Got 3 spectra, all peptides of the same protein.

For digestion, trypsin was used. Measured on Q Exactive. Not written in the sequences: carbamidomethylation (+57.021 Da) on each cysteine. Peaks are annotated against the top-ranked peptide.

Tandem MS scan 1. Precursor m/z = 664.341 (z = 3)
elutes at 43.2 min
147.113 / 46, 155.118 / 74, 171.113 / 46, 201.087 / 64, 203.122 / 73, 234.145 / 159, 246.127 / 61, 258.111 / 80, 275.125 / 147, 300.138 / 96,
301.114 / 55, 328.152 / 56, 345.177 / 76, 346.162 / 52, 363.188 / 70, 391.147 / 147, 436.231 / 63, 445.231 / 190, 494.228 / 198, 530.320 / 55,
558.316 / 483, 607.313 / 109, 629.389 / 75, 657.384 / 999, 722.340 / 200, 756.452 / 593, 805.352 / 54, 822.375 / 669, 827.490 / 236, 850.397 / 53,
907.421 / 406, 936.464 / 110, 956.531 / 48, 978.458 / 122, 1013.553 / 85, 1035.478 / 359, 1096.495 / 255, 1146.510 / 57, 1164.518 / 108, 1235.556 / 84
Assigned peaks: {"147.113": "y1 +K", "234.145": "y2 +S", "363.188": "y3 +E", "494.228": "y4 +M", "607.313": "y5 +I", "722.340": "y6 +D", "850.397": "y7 +Q", "907.421": "y8 +G", "978.458": "y9 +A", "1035.478": "y10 +G", "1164.518": "y11 +E", "1235.556": "y12 +A", "275.125": "b2 +HH", "346.162": "b3 +A", "445.231": "b4 +V", "558.316": "b5 +I", "657.384": "b6 +V", "756.452": "b7 +V", "827.490": "b8 +A", "956.531": "b9 +E", "1013.553": "b10 +G", "345.177": "y3-H2O", "1146.510": "y11-H2O", "328.152": "b3-H2O", "530.320": "a5", "629.389": "a6", "171.113": "int(AV)", "201.087": "int(AE)", "258.111": "int(AEG)", "301.114": "int(GQD)"}
Assignment: HHAVIVVAEGAGQDIMESK
Conf.: high, 99%
Alternatives: none found

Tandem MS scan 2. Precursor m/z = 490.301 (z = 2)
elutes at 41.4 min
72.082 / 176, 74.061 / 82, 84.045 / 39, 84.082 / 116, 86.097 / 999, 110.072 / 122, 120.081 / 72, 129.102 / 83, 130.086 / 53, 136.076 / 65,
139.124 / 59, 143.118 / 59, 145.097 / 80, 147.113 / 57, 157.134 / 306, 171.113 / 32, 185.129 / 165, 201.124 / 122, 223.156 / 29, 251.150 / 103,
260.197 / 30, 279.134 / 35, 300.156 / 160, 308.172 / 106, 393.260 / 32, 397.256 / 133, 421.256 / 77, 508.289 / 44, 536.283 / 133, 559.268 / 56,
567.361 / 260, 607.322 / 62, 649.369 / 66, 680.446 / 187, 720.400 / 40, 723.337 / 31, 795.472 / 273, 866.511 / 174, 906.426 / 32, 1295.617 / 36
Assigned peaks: {"147.113": "y1 +K", "260.197": "y2 +L", "397.256": "y3 +H", "567.361": "y5 +GL", "680.446": "y6 +I", "795.472": "y7 +D", "866.511": "y8 +A", "185.129": "b2 +LA", "300.156": "b3 +D", "720.400": "b7", "129.102": "y1-H2O", "130.086": "y1-NH3", "157.134": "a2", "143.118": "int(IG-CO)", "171.113": "int(IG)", "223.156": "int(LH-CO)", "251.150": "int(LH)", "308.172": "int(GLH)", "421.256": "int(IGLH)", "84.082": "imm(K-NH3)", "86.097": "imm(L/I)", "110.072": "imm(H)"}
Assignment: LADIGLHLK
Conf.: high, 99%
Alternatives: none found

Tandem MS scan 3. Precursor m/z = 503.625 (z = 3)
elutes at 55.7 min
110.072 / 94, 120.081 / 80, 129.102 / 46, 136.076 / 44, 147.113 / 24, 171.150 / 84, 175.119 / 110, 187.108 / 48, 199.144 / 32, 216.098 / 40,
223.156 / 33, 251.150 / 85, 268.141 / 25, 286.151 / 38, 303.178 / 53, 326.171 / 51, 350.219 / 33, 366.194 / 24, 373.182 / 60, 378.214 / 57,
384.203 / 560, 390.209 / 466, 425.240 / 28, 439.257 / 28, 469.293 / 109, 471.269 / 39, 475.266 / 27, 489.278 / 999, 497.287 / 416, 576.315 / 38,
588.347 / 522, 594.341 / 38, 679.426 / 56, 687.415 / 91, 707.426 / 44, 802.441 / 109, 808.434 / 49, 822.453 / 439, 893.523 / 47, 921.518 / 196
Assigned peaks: {"175.119": "y1 +R", "303.178": "y2 +Q", "390.209": "y3 +S", "489.278": "y4 +V", "588.347": "y5 +V", "687.415": "y6 +V", "802.441": "y7 +D", "384.203": "b3 +FVH", "497.287": "b4 +L", "594.341": "b5 +P", "707.426": "b6 +I", "822.453": "b7 +D", "921.518": "b8 +V", "286.151": "y2-NH3", "373.182": "y3-NH3", "471.269": "y4-H2O", "366.194": "b3-H2O", "469.293": "a4", "679.426": "a6", "893.523": "a8", "171.150": "int(VV-CO)", "187.108": "int(VS)", "199.144": "int(VV)", "216.098": "int(SQ)", "223.156": "int(HL-CO)", "251.150": "int(HL)", "326.171": "int(PID)", "350.219": "int(VHL)", "425.240": "int(PIDV)", "439.257": "int(LPID)", "110.072": "imm(H)", "120.081": "imm(F)"}
Assignment: FVHLPIDVVVSQR
Conf.: high, 99%
Alternatives: none found

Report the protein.
ATP-dependent 6-phosphofructokinase (pfkA, A0A0B7GZR3, Treponema phagedenis).

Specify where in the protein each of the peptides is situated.
HHAVIVVAEGAGQDIMESK (302-320), LADIGLHLK (331-339), FVHLPIDVVVSQR (404-416).

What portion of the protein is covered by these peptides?
41 of 449 residues; coverage 9%.